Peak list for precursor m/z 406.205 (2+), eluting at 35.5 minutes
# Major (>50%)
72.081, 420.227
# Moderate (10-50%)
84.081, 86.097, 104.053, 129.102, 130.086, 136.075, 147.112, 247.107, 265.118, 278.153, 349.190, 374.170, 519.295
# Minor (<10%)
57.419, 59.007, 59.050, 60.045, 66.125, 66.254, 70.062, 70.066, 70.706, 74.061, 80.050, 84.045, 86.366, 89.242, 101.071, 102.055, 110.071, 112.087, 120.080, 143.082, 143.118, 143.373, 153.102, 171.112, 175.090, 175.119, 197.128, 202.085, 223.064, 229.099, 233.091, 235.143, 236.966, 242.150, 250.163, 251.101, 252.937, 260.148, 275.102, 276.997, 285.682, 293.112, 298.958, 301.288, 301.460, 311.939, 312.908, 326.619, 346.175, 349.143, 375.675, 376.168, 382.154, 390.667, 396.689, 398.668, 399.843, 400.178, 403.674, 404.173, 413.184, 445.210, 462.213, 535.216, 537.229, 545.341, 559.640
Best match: EYVAAMK (confidence 0.99)
Elemental formula: C36H58N8O11S
Theoretical neutral mass: 810.3946 Da
Share of listed intensity explained: 66%
Bond coverage: 5 of 6
Source protein: PhoH-like protein (BATR1942_10980, A0ABN3ZC73)
Position in protein: 122-128
Fragment assignments:
147.11  y1
278.15  y2
349.19  y3
420.23  y4
519.30  y5
260.15  y5(2+)
293.11  b2
129.10  y1-H2O
130.09  y1-NH3
275.10  b2-H2O
374.17  b3-H2O
445.21  b4-H2O
102.06  a1
265.12  a2
143.08  internal AA
143.12  internal VA-CO
171.11  internal VA
242.15  internal VAA
72.08  Imm-V
84.05  Imm-E-H2O
84.08  Imm-K-NH3
104.05  Imm-M
136.08  Imm-Y

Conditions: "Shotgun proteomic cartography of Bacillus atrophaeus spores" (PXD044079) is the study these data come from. In terms of species, the sample is from Bacillus atrophaeus ATCC 9372. Protease: trypsin. Data were collected on Q Exactive HF.